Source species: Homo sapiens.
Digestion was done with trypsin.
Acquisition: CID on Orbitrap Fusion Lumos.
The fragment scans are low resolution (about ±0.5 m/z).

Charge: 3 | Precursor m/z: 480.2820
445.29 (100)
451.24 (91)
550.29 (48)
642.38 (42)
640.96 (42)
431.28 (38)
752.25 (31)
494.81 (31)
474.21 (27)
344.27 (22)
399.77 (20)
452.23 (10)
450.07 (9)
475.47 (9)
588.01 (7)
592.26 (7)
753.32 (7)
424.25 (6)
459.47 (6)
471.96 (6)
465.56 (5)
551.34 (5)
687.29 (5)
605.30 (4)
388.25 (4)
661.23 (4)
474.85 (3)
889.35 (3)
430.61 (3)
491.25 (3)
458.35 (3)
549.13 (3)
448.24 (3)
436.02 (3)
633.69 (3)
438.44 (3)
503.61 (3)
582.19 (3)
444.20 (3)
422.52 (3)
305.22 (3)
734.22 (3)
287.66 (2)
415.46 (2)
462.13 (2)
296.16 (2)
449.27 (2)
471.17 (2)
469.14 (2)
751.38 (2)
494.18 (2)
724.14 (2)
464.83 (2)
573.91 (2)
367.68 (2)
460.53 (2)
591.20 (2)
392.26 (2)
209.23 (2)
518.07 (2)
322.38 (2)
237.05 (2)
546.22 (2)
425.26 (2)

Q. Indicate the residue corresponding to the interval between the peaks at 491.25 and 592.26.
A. With a residue mass of 101.05, threonine (T) matches the gap of 101.01.

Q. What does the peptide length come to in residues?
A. Peptide length = 7 residues.

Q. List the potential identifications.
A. (+304.21)-SVTC(+57.02)HVK(+304.21) (prob. 0.98)

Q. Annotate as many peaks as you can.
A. 451.24 y(1), 550.29 y(2), 687.29 y(3), 344.27 y(3)++, 424.25 y(4)++, 491.25 b(2), 592.26 b(3), 752.25 b(4), 889.35 b(5), 445.29 b(5)++, 494.81 b(6)++, 452.23 y(1) M+1, 551.34 y(2) M+1, 753.32 b(4) M+1

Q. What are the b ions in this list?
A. b2, b3, b4, b5 and b6.

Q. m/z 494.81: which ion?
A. m/z 494.81 = b(6)++; the first 6 residues (SVTCHV), charge 2+.

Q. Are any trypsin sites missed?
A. No missed cleavages.